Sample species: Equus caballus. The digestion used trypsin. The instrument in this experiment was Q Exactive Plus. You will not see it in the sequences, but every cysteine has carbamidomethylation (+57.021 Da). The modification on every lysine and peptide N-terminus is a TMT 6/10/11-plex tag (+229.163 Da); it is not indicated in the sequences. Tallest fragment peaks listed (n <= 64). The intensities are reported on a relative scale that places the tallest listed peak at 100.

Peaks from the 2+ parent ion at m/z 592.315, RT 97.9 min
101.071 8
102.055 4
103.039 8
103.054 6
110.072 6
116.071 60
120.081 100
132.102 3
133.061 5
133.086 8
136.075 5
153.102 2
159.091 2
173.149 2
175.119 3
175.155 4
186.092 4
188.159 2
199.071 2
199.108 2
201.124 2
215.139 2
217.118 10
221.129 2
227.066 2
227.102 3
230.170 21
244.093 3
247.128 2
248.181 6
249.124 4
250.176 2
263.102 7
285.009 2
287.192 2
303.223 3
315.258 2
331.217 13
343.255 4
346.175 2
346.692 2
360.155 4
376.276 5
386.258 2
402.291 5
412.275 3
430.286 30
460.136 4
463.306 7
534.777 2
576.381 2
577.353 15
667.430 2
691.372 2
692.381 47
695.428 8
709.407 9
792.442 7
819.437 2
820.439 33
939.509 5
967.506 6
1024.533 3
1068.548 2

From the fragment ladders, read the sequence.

Precursor: m/z 592.315; charge: 2+; neutral mass: 1182.615 Da.

b ions read from the N-terminal end; the starting point is a proton (1.007):
b1 331.217: +330.210 = T with the terminal +229.16
b2 430.286: +99.069 = V
b3 577.353: +147.067 = F
b4 692.381: +115.028 = D
b5 820.439: +128.058 = Q
b6 967.506: +147.067 = F
b7 1068.548: +101.042 = T
Remainder from the last b ion to MH+ minus water: 97.06 = P

The match is TVFDQFTP (calculated mass 1182.612 Da).

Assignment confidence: high
Peak annotations: imm Q (101.071); y1 (116.071); imm F (120.081); y2-H2O (199.108); y2 (217.118); int(FT-CO) (221.129); whole tag (230.170); int(DQ) (244.093); int(FT) (249.124); int(FD) (263.102); a1 (303.223); b1 (331.217); y3-H2O (346.175); a2 (402.291); b2-H2O (412.275); b2 (430.286); b3 (577.353); b4 (692.381); a5 (792.442); b5 (820.439); a6 (939.509); b6 (967.506); b7 (1068.548)